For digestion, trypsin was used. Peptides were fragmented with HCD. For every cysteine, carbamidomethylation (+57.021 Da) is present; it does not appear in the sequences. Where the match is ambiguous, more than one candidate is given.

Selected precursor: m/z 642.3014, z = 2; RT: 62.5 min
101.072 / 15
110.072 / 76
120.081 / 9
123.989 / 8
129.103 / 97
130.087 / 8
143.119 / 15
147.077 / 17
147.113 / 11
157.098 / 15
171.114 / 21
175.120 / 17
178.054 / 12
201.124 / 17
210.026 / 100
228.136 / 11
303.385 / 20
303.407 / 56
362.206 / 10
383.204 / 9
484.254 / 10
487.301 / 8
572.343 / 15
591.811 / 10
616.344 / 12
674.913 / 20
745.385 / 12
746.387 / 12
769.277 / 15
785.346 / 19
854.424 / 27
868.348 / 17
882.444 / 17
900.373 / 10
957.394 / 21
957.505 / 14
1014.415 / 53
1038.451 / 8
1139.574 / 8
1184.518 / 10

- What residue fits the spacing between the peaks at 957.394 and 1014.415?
  With a residue mass of 57.021, glycine (G) matches the gap of 57.021.

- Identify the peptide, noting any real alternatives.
  VGLGGDGEDTHVQ
Assignment confidence: 0.99

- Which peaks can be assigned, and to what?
  101.07: Imm-Q; 110.07: Imm-H; 129.10: a(2); 143.12: internal GL-CO; 147.08: y(1); 157.10: b(2); 171.11: internal GL; 228.14: y(2)-H2O; 383.20: y(3); 484.25: y(4); 785.35: y(7); 900.37: y(8); 957.39: y(9); 1014.42: y(10); 1038.45: b(11); 1184.52: y(12)